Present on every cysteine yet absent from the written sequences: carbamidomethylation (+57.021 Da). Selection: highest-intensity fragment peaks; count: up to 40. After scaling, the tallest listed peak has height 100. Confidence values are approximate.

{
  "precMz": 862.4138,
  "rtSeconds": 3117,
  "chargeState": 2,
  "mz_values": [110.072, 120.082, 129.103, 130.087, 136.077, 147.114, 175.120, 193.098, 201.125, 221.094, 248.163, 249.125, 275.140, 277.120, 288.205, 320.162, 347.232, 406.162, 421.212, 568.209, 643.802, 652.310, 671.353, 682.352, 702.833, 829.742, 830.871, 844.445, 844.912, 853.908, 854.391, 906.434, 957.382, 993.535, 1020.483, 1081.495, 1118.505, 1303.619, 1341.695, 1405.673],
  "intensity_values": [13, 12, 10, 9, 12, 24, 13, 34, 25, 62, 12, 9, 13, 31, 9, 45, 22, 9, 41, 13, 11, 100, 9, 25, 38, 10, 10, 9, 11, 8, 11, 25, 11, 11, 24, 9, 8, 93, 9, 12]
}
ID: GYVTPWNSHGYDVTK
Confidence in the match: near certain, 99%
PTMs: none
Formula: C79H110N20O24
Monoisotopic mass: 1722.8002 Da
Error: +7.5 ppm
Explained intensity: 74%
Bond coverage: 9 of 14
From protein: Chitinase domain-containing protein 1 (CHID1, Q9BWS9)
Protein's organism: Homo sapiens
Stretches of unproven order: G1-Y2, P5-W6, S8-H9, G10-D12
Peak identities: 110.072 -> Imm-H, 129.103 -> y1-H2O, 130.087 -> y1-NH3, 136.077 -> Imm-Y, 147.114 -> y1, 193.098 -> a2, 201.125 -> internal VT, 221.094 -> b2, 248.163 -> y2, 320.162 -> b3, 347.232 -> y3, 421.212 -> b4, 643.802 -> y11-NH3 2+, 652.310 -> y11 2+, 682.352 -> y6, 702.833 -> y12 2+, 853.908 -> parent-NH3 2+, 906.434 -> y8, 1020.483 -> y9, 1081.495 -> b10-H2O, 1303.619 -> y11

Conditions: The biological material was derived from Homo sapiens. Which fragmentation method? HCD.